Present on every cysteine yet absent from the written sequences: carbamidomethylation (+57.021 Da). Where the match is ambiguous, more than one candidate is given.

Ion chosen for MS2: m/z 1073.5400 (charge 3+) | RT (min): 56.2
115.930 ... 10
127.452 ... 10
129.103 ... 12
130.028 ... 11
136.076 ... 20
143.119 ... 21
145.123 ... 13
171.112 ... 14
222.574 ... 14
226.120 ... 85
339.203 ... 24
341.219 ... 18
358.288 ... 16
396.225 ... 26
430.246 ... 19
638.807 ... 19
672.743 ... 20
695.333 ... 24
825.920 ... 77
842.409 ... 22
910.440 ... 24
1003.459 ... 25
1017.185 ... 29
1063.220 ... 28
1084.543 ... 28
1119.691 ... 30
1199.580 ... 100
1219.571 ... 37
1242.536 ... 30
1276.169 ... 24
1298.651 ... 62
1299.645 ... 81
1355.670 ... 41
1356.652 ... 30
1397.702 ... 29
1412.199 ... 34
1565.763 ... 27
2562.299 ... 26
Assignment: GLPQLGTLGAGN[Deamidated]HYAEIQVVDEIFNEYAAK (0.55) or GLPQLGTLGAGNHYAEIQ[Deamidated]VVDEIFNEYAAK (0.35)
Source protein: RNA-splicing ligase RtcB homolog (RTCB, Q9Y3I0); Taxon: Homo sapiens; Measured neutral mass: 3217.598 Da
Fragment assignments for the first candidate: 695.333: y6, 842.409: y7, 1084.543: y9, 1199.580: y10, 1298.651: y11, 1397.702: y12, 1355.670: y25^2, 1412.199: y26^2, 171.112: b2, 396.225: b4, 129.103: y1-H2O, 143.119: a2, 339.203: internal LPQ, 341.219: internal IQV, 136.076: immonium Y, 1299.645: y11 isotope

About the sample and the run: Organism: Homo sapiens. Digested with trypsin. For these spectra the fragmentation method was HCD.